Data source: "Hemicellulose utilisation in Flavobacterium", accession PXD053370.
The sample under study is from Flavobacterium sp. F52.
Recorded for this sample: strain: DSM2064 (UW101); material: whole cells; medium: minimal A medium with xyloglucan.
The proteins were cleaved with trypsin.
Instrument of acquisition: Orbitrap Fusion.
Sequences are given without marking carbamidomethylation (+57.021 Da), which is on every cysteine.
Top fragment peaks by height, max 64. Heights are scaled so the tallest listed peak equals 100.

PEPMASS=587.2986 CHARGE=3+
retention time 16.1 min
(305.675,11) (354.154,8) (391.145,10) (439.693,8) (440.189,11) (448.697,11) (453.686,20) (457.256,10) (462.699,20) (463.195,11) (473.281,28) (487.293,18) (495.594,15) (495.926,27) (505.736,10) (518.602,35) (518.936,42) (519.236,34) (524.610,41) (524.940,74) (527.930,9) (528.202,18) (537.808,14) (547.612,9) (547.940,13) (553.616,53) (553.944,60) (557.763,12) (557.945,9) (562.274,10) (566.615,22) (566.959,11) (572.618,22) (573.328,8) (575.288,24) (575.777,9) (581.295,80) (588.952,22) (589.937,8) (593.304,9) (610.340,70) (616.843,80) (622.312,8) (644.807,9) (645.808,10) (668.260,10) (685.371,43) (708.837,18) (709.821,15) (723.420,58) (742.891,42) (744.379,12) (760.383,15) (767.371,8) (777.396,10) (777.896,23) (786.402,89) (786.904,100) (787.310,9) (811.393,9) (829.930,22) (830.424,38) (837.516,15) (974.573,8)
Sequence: TSSN(+0.98)HSATHLLHQGLR 99%
Explained intensity: 59% | Bond coverage: 12 of 15 | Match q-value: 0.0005 | Observed mass: 1758.874 Da | Stretches of unproven order: Q13-R16
Annotated peaks:
  786.904 y14++ 13C
  786.402 y14++
  581.295 prec-H2O+++
  616.843 y11++
  610.340 y5
  723.420 y6
  553.616 y15+++
  685.371 y12++
  742.891 y13++
  519.236 b10++
  473.281 y4
  495.926 y13+++ 13C
  777.896 y14-NH3++
  829.930 y15++
  462.699 b9++
  453.686 b9-H2O++
  487.293 y8++
  528.202 b5
  495.594 y13+++
  537.808 y9++
  305.675 y5++
  391.145 b4
  777.396 y14-H2O++
  668.260 b7-H2O
  575.777 b11++
  787.310 b8
  593.304 y5-NH3
  573.328 y10++